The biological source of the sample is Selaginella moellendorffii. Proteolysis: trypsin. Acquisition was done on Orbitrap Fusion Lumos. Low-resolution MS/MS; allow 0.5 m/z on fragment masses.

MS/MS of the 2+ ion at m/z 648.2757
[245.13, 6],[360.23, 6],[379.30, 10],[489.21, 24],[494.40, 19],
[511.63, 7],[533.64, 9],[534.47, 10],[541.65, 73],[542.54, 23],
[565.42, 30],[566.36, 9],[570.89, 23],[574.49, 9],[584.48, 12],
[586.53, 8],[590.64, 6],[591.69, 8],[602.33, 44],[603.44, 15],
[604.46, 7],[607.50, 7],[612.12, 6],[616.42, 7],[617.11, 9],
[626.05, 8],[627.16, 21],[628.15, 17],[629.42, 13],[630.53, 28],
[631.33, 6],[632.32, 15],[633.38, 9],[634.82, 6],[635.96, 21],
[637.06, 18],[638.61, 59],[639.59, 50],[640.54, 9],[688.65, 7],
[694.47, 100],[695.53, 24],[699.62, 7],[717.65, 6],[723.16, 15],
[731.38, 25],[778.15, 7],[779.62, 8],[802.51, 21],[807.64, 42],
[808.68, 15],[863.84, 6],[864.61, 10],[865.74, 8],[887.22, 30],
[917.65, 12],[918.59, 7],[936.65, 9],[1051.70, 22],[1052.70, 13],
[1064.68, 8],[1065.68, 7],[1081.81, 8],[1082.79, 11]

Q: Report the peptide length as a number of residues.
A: It has 11 residues.

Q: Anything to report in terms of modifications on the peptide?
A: No, none.

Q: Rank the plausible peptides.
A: DEDEIEADFGR
Est. probability: 0.99
Lower-ranked matches: none

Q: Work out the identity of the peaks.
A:
379.30 y3
494.40 y4
565.42 y5
694.47 y6
807.64 y7
936.65 y8
1051.70 y9
245.13 b2
360.23 b3
489.21 b4
602.33 b5
731.38 b6
802.51 b7
1064.68 b9
566.36 y5 13C
603.44 b5 13C
695.53 y6 13C
808.68 y7 13C
1052.70 y9 13C
1065.68 b9 13C

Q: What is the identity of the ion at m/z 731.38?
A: The identity of the m/z 731.38 peak is b6: the first 6 residues (DEDEIE), charge 1+.

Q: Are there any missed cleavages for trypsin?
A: It has none.